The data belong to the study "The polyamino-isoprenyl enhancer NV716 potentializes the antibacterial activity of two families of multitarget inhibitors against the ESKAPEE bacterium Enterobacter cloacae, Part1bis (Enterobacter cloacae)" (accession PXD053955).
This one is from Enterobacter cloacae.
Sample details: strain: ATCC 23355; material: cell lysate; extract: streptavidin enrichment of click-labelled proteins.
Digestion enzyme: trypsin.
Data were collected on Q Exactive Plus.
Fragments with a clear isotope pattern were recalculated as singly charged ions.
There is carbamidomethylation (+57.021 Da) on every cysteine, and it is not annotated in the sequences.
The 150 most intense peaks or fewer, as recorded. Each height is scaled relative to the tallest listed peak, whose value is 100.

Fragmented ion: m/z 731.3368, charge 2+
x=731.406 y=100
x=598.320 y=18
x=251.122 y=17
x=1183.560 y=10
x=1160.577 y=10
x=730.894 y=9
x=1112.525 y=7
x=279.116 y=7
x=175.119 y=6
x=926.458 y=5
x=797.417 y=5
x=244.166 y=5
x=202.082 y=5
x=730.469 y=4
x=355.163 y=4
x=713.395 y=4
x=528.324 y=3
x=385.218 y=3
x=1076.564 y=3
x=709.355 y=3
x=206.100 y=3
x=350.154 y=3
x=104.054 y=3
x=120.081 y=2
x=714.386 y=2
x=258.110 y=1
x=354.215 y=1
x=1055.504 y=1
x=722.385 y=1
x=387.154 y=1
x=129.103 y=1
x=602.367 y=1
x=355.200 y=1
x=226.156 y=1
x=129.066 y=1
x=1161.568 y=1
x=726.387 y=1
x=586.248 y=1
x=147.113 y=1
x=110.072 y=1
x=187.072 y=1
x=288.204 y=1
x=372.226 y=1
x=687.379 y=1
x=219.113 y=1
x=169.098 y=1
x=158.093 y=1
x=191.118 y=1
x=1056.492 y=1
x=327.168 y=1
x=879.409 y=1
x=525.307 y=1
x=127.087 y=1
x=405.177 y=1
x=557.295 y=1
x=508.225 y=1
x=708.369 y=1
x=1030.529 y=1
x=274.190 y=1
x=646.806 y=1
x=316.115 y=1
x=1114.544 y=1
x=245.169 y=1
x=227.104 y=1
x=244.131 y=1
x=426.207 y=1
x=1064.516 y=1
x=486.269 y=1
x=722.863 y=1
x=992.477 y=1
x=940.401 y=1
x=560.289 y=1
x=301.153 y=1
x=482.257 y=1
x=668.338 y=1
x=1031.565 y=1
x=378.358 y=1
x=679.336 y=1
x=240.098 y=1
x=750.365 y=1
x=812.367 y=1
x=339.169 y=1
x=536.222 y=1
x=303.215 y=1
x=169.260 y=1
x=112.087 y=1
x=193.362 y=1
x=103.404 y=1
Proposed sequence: MFAGEEAQPEQPK
Estimated confidence: very high
Alternatives: none found
Elemental formula: C63H96N16O22S
Error: -1.0 ppm
Explained intensity: 38%
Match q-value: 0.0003
Protein match: Ribonuclease E (rne, A0A7H8UIZ4)
Position in protein: 580-592
Taxon: Enterobacter cloacae
Observed mass: 1460.659 Da
Peak assignments: 147.113 [y(1)], 244.166 [y(2)], 372.226 [y(3)], 598.320 [y(5)], 797.417 [y(7)], 926.458 [y(8)], 1055.504 [y(9)], 1112.525 [y(10)], 1183.560 [y(11)], 279.116 [b(2)], 350.154 [b(3)], 536.222 [b(5)], 129.103 [y(1)-H2O], 226.156 [y(2)-H2O], 354.215 [y(3)-H2O], 355.200 [y(3)-NH3], 708.369 [y(6)-H2O], 709.355 [y(6)-NH3], 251.122 [a(2)], 508.225 [a(5)], 129.066 [int(AG)], 187.072 [int(GE)], 191.118 [int(FA-CO)], 219.113 [int(FA)], 227.104 [int(PE)], 240.098 [int(EQ-H2O)], 258.110 [int(EQ)], 316.115 [int(GEE)], 355.163 [int(QPE)], 387.154 [int(AGEE)], 405.177 [int(FAGE)], 104.054 [immonium M], 120.081 [immonium F], 245.169 [y(2) M+1]